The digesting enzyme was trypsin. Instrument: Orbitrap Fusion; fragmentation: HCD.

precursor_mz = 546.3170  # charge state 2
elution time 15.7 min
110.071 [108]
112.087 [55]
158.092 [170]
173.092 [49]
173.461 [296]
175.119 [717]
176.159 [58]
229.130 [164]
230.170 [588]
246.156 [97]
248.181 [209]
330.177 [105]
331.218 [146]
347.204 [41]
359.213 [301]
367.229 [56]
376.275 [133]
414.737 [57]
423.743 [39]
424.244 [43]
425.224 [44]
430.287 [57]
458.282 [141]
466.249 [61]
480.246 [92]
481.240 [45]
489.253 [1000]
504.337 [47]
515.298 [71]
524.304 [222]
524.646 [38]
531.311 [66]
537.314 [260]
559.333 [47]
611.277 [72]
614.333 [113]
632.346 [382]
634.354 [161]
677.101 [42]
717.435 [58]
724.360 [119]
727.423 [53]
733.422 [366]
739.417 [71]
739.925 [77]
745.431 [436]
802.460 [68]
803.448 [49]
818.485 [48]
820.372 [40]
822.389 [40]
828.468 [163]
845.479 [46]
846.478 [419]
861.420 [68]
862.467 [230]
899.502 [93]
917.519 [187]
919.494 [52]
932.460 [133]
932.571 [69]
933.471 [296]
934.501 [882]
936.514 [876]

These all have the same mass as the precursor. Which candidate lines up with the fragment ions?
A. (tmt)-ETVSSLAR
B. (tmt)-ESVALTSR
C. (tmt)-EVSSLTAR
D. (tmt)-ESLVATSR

Option C. Number of matched b and y ions: 7 for A, 4 for B, 11 for C and 5 for D.

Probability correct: 0.99
Peak annotations:
175.119  y1
246.156  y2
347.204  y3
634.354  y6
733.422  y7
359.213  b1
458.282  b2
632.346  b4
745.431  b5
846.478  b6
917.519  b7
158.092  y1-17
229.130  y2-17
330.177  y3-17
614.333  b4-18
727.423  b5-18
828.468  b6-18
899.502  b7-18
331.218  a1
430.287  a2
717.435  a5
818.485  a6
537.314  p-18^2+
173.092  internal TA
112.087  R-17 immonium
230.170  cleaved tag